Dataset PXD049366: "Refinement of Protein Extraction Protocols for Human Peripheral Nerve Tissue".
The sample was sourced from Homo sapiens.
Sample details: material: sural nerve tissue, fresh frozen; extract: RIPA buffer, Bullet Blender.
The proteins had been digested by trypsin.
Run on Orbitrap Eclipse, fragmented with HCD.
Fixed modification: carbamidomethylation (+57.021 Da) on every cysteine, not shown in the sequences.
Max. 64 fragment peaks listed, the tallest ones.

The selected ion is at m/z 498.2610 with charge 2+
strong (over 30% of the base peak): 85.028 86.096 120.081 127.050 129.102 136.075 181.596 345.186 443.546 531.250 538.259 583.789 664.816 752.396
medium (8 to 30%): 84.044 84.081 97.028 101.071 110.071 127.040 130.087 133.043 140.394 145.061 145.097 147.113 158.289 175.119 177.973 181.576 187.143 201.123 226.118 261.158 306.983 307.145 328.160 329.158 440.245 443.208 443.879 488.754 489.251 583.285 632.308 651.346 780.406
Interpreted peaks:
84.081,imm. K-NH3
86.096,imm. L/I
127.050,b2-H2O
129.102,y1-H2O
130.087,y1-NH3
136.075,imm. Y
145.061,b2
147.113,y1
226.118,b3-H2O
261.158,y2
440.245,b5-H2O
489.251,prec-H2O 2+
538.259,y4
651.346,y5
752.396,y6
Rank 1: GSVTIYNNK
ID confidence: near certain, 99%
Intensity explained: 29% | Backbone bonds with an ion: 6 of 8 | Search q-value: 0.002 | Species: Homo sapiens | Neutral mass: 994.507 Da | Residues whose order the peaks leave open: G1-S2, Y6-N7